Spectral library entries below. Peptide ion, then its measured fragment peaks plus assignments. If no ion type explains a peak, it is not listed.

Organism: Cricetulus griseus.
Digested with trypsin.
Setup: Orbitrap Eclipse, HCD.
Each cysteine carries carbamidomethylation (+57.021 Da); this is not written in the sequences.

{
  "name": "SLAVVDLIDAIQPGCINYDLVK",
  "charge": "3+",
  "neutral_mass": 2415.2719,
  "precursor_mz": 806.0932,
  "peak_list": [[173.128,31,"a2"],[200.139,5,"int. IN-CO"],[201.123,28,"b2"],[228.135,8,"int. IN"],[229.119,8,"int. DL"],[242.150,9,"int. IQ"],[272.159,30,"b3"],[300.155,9,"int. IDA"],[315.109,5,"int. PGC"],[343.234,5,"a4"],[371.229,19,"b4"],[470.295,5,"b5"],[567.309,5,"b6-H2O"],[585.319,7,"b6"],[589.798,32,"y10^2"],[644.820,6,"y11-H2O^2"],[680.393,6,"b7-H2O"],[698.395,8,"b7"],[751.395,14,"y6"],[864.481,6,"y7"],[898.519,9,"a9"],[926.529,11,"b9"],[997.548,8,"b10"],[1024.526,8,"y8"],[1081.540,14,"y9"],[1178.584,100,"y10"],[1289.620,13,"y11-NH3"]]
}
Posterior probability: 99%